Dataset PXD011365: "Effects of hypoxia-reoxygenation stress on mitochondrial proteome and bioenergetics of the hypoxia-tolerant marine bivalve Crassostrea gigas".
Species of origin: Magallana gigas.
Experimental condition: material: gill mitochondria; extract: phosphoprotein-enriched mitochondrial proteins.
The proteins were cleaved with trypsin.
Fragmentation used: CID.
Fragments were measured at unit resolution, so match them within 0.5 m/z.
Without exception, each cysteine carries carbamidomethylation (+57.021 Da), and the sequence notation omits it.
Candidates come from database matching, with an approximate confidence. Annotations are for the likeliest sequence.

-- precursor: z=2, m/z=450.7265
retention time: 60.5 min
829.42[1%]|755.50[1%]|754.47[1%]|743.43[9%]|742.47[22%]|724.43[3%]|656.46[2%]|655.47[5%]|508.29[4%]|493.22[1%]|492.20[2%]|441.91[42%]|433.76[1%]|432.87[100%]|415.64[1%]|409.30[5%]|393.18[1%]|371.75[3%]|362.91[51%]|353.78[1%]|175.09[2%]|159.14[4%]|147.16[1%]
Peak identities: 147.16 -> y1 +K, 409.30 -> y3 +FD, 508.29 -> y4 +V, 655.47 -> y5 +F, 742.47 -> y6 +S, 371.75 -> y6++, 159.14 -> b2 +AS, 492.20 -> b5 +SFV, 754.47 -> b7 +FD, 724.43 -> y6-H2O, 362.91 -> y6-H2O++, 441.91 -> prec-H2O++, 656.46 -> y5 13C, 743.43 -> y6 13C
Candidate: ASSFVFDK
Posterior probability: 99%
Modifications: none
Chemical formula: C42H61N9O13
Mass error: -0.5 ppm
Bond coverage: 5 of 7
Termini: one end was not made by the enzyme
Order not fixed by the main ion series: A1-S2, F6-D7